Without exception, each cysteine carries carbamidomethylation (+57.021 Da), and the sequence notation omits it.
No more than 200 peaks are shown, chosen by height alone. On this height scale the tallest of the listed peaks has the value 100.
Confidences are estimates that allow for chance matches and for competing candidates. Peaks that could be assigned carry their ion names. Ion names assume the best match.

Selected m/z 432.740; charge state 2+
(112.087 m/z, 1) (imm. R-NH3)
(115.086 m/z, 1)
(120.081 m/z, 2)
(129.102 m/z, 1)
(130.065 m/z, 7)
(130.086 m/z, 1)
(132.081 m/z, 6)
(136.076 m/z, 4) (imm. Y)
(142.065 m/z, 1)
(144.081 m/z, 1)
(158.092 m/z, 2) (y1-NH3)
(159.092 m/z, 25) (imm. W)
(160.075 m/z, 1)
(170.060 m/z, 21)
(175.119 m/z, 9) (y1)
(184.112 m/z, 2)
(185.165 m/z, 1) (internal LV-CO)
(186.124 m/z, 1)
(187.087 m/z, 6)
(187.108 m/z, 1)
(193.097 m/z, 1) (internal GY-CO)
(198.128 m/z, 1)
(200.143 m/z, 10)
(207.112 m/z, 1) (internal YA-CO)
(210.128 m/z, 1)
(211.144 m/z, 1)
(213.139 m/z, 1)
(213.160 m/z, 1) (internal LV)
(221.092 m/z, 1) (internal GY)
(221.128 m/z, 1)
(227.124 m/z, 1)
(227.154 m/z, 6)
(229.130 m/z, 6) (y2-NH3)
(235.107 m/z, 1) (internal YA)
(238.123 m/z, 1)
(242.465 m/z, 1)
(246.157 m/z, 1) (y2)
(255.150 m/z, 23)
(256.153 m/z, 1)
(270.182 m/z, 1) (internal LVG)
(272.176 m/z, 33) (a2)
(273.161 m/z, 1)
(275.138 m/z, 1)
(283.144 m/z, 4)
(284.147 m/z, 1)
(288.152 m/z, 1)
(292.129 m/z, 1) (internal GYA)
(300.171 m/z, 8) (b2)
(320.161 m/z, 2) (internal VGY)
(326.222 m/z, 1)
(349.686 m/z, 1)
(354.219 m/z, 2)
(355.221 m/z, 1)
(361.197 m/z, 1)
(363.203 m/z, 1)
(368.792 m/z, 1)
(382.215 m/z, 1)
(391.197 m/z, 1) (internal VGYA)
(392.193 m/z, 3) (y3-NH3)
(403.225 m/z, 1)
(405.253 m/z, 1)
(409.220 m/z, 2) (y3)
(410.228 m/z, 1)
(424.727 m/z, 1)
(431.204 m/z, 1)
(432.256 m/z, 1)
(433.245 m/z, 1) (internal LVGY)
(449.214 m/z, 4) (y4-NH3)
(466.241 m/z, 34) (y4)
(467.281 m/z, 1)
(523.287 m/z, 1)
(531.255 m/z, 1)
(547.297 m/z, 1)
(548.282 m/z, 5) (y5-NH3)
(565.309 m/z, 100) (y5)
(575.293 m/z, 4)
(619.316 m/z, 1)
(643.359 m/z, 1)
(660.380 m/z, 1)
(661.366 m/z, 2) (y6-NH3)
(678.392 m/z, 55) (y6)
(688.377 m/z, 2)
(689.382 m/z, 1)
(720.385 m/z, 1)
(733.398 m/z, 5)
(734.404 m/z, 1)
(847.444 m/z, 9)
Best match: WLVGYAR (prob. 0.99)
Modified residues: none | Share of listed intensity explained: 70% | Cleavages seen: 6 of 6 | Measured neutral mass: 863.465 Da | Order not shown by the fragments: none

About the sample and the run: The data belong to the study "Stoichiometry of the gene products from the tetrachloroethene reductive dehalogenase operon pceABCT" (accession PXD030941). Digestion was done with trypsin. Recorded on Orbitrap Exploris 480.